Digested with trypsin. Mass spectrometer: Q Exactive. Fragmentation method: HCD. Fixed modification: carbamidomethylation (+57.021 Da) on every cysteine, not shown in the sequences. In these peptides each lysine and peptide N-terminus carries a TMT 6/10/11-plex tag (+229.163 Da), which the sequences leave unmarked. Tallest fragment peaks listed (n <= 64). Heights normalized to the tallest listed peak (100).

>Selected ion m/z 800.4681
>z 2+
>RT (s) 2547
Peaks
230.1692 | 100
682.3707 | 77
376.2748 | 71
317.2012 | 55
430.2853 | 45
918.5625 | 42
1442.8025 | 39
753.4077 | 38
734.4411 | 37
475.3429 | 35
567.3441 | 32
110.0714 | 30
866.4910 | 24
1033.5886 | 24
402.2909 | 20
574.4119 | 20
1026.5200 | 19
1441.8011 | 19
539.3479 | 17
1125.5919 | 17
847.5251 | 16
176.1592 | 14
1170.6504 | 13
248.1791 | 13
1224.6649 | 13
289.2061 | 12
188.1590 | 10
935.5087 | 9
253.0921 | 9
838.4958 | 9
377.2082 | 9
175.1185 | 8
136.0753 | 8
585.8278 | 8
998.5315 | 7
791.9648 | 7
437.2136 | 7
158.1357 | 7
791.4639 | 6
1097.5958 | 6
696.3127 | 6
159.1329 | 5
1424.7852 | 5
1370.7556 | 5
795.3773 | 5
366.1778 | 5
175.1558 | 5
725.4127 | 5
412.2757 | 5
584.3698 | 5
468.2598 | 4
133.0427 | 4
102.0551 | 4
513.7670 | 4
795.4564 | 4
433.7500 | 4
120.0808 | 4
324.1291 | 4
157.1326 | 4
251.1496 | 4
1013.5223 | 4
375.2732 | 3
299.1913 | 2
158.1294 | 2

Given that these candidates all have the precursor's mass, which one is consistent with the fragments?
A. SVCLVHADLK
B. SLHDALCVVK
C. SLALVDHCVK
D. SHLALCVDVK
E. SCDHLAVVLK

B
In terms of matched b and y ions, the counts are 3 for A, 21 for B, 8 for C, 7 for D and 3 for E.

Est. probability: 0.99
Annotation:
- whole tag, 230.1692
- b4, 682.3707
- y1, 376.2748
- b1, 317.2012
- b2, 430.2853
- y6, 918.5625
- b5, 753.4077
- y4, 734.4411
- y2, 475.3429
- b3, 567.3441
- immonium H, 110.0714
- b6, 866.4910
- y7, 1033.5886
- a2, 402.2909
- y3, 574.4119
- b7, 1026.5200
- a3, 539.3479
- b8, 1125.5919
- y5, 847.5251
- y8, 1170.6504
- b9, 1224.6649
- a1, 289.2061
- HD internal, 253.0921
- a6, 838.4958
- b5 2+, 377.2082
- y8 2+, 585.8278
- a7, 998.5315
- precursor-H2O 2+ isotope, 791.9648
- LHDA internal, 437.2136
- precursor-H2O 2+, 791.4639
- a8, 1097.5958
- LHD internal, 366.1778
- a5, 725.4127
- b2-H2O, 412.2757
- immonium C(cam), 133.0427
- b7 2+, 513.7670
- b6 2+, 433.7500
- HDA internal, 324.1291
- LH internal, 251.1496